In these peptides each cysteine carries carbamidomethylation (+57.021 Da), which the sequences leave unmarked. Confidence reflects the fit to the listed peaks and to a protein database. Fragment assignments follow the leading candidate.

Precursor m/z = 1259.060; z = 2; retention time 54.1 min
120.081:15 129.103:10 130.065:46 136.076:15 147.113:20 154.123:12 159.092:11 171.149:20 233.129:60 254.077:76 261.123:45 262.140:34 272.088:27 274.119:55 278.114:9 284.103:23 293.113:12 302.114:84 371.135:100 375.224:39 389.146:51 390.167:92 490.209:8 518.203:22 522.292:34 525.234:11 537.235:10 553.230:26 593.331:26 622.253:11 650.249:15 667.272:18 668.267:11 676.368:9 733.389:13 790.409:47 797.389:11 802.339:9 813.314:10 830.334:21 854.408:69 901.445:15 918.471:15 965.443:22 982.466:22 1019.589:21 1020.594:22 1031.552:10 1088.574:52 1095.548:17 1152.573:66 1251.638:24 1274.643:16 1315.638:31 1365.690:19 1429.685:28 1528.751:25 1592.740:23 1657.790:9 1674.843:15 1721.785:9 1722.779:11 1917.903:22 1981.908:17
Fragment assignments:
- y(1) +K, 147.113
- y(2) +D, 262.140
- y(3) +L, 375.224
- y(4) +F, 522.292
- y(5) +A, 593.331
- y(7) +GM[Oxidation], 797.389
- y(8) +G, 854.408
- y(9) +Q, 982.466
- y(10) +L, 1095.548
- y(11) +G, 1152.573
- y(12) +Y, 1315.638
- y(13) +N, 1429.685
- y(14) +Y, 1592.740
- y(15) +E, 1721.785
- y(17) +PY, 1981.908
- b(2) +DW, 302.114
- b(3) +S, 389.146
- y(1)-18, 129.103
- y(6)-64, 676.368
- y(7)-64, 733.389
- y(8)-64, 790.409
- y(9)-64, 918.471
- y(9)-17, 965.443
- y(10)-64, 1031.552
- y(11)-64, 1088.574
- y(12)-64, 1251.638
- y(14)-64, 1528.751
- y(15)-64, 1657.790
- y(17)-64, 1917.903
- b(2)-18, 284.103
- b(3)-18, 371.135
- b(4)-18, 518.203
- a(2), 274.119
- internal PY-28, 233.129
- internal PY, 261.123
- internal YN, 278.114
- internal YE, 293.113
- internal PYE, 390.167
- internal FPYE, 537.235
- internal PYEY, 553.230
- internal PYEYN, 667.272
- internal PYEYNY, 830.334
- immonium F, 120.081
- immonium Y, 136.076
- immonium W, 159.092
- y(15) 13C, 1722.779
Interpretation: DWSFPYEYNYGLQGGM[Oxidation]AFLDK (prob. 99%)
Modified residues: oxidation on M16
Calculated mass: 2516.0995 Da
Cleavages seen: 17 of 20
From protein: Atlastin-3 (Atl3, Q91YH5)
Protein positions: 214-234
Taxon: Mus musculus
Order taken from the database: D1-W2, P5-Y6, G15-M16

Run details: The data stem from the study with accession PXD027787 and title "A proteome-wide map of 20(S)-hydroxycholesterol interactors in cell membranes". The sample material stems from Mus musculus. Digestion protease: trypsin. Fragmentation method: HCD.